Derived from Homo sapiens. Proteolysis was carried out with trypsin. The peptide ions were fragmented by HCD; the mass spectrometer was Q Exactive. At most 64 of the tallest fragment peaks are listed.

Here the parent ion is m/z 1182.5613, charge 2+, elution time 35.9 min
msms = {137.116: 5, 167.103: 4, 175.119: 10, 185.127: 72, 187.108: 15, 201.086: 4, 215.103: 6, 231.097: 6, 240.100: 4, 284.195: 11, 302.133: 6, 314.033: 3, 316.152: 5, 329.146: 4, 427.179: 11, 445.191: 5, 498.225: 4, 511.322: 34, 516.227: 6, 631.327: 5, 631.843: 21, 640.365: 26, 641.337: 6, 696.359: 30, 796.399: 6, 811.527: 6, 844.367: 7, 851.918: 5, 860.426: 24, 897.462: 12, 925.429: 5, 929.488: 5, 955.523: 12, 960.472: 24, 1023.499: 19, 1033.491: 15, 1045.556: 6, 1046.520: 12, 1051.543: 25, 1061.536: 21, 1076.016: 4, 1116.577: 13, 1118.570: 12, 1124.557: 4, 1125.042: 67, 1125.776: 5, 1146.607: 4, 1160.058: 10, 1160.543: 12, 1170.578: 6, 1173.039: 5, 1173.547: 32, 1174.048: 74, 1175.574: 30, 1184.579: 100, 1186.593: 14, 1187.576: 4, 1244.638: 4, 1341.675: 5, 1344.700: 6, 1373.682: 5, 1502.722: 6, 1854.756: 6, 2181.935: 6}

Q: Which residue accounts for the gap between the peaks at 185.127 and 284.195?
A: For a gap of 99.068, the match is valine (V), with residue mass 99.068.

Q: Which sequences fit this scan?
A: DVTEAEQAEEQAR[+10.0083]QEEQVVR[+10.0083]
Confidence: 99%
Runners-up: none found

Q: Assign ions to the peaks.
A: 185.13 (y1); 187.11 (a2); 201.09 (int. EA); 215.10 (b2); 231.10 (int. TE); 284.20 (y2); 302.13 (int. TEA); 316.15 (b3); 329.15 (int. AEQ); 427.18 (b4-H2O); 445.19 (b4); 498.23 (b5-H2O); 511.32 (y4); 516.23 (b5); 631.84 (y10++); 640.37 (y5); 696.36 (y11++); 796.40 (y13++); 844.37 (b8); 851.92 (y14-NH3++); 860.43 (y14++); 897.46 (y7); 960.47 (y16++); 1045.56 (y8-H2O); 1125.04 (y19++); 1173.55 (precursor-H2O++); 1174.05 (precursor-NH3++)

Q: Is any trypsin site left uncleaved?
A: No site was missed.

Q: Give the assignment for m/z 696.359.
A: m/z 696.359 is due to y11++, that is, the last 11 residues (EQARQEEQVVR), charge 2+.